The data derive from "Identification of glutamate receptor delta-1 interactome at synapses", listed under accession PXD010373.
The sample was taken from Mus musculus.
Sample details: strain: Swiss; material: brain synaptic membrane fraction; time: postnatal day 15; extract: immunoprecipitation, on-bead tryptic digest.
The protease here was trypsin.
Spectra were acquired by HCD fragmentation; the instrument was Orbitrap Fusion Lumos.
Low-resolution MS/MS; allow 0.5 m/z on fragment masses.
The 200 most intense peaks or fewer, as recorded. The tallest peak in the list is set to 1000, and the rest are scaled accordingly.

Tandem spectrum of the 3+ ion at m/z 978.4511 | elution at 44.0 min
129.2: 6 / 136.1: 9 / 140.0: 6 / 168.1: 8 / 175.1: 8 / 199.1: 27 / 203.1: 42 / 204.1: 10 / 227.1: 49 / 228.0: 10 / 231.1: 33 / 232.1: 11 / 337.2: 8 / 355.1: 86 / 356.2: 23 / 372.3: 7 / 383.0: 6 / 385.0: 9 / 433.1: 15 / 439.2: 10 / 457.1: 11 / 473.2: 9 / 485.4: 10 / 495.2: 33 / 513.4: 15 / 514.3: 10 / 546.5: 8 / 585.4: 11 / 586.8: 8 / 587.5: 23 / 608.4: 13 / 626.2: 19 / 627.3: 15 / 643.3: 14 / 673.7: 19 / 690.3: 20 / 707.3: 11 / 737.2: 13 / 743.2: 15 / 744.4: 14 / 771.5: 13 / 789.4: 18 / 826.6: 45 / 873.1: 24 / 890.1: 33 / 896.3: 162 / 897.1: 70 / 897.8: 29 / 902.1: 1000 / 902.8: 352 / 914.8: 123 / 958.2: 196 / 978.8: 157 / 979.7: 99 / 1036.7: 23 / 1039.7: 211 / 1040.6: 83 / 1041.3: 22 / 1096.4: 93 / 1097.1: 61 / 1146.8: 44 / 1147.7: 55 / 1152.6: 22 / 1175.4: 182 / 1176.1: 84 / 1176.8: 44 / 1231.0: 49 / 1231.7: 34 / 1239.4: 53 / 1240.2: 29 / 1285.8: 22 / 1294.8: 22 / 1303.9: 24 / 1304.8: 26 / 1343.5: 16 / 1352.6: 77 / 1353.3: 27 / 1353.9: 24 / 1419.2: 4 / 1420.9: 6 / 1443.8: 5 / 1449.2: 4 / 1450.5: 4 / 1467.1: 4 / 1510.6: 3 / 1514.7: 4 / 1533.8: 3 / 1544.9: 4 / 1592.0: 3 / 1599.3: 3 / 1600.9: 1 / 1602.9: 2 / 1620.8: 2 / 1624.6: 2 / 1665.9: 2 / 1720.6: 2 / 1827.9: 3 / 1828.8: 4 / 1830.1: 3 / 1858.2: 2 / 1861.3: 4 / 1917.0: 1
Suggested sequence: TEPEQGTLYSPEQTSLHESEGSLGNSR (99%)
Modifications: none; Molecular formula: C121H189N35O50; Monoisotopic mass: 2932.3323 Da; Error: -0.3 ppm; From protein: Plakophilin-4 (Pkp4, Q68FH0); Measured neutral mass: 2932.331 Da; Residues whose order the peaks leave open: T1-E2, P11-S15, L16-R27
Labelled peaks: 203.1 -> a2, 231.1 -> b2, 826.6 -> y23+++, 902.1 -> y25+++, 914.8 -> y17++, 958.2 -> y18++, 1039.7 -> y19++, 1096.4 -> y20++, 1146.8 -> y21++, 1175.4 -> y22++, 1239.4 -> y23++, 1285.8 -> y12, 1294.8 -> y24-H2O++, 1303.9 -> y24++, 1352.6 -> y25++